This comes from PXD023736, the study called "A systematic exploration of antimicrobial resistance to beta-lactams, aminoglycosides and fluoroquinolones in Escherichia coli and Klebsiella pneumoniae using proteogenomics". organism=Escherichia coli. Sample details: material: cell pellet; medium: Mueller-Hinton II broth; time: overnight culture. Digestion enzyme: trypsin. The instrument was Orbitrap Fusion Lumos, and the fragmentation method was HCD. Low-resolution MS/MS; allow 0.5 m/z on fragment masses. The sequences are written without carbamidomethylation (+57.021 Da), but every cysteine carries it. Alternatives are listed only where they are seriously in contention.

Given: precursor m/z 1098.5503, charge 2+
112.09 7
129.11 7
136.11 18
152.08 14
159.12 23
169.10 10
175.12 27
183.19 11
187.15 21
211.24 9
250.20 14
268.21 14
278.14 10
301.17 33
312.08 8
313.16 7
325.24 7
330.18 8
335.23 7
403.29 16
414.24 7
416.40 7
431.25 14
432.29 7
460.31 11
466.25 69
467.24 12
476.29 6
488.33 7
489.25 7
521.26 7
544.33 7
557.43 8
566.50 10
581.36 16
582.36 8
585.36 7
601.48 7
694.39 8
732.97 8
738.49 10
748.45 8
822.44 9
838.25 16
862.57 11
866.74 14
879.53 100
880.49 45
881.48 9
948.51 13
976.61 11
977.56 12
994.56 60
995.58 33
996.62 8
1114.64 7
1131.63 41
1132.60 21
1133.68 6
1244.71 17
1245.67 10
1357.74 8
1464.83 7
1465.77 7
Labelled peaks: 175.12 (y_1 +R), 466.25 (y_3 +YQ), 581.36 (y_4 +D), 694.39 (y_5 +I), 822.44 (y_6 +K), 879.53 (y_7 +G), 994.56 (y_8 +N[Deamidated]), 1131.63 (y_9 +H), 566.50 (y_9^2+), 1244.71 (y_10 +I), 1464.83 (y_12 +GY), 732.97 (y_12^2+), 838.25 (y_14^2+ +PL), 866.74 (y_15^2+ +G), 187.15 (b_2 +SV), 301.17 (b_3 +N), 521.26 (b_5 +YG), 862.57 (y_7-NH3), 976.61 (y_8-H2O), 977.56 (y_8-NH3), 1114.64 (y_9-NH3), 557.43 (y_9-H2O^2+), 169.10 (b_2-H2O), 159.12 (a_2), 136.11 (imm(Y)), 467.24 (y_3 isotope), 582.36 (y_4 isotope), 880.49 (y_7 isotope), 995.58 (y_8 isotope), 1132.60 (y_9 isotope), 1245.67 (y_10 isotope), 1465.77 (y_12 isotope)
Best match: SVNYGPLGYIHN[Deamidated]GKIDYQR as its M+1 isotope
Chance of being right: 0.90
Alternative assignments: none close
PTMs: deamidation on N12
Elemental formula: C99H147N27O30
Protein match: L-asparaginase 2 (ansB, P00805)
Location: 195-213
Taxon: Escherichia coli
Measured neutral mass: 2195.086 Da (M+1 peak)
Order taken from the database: S1-V2, P6-L7, G8-Y9, Y17-Q18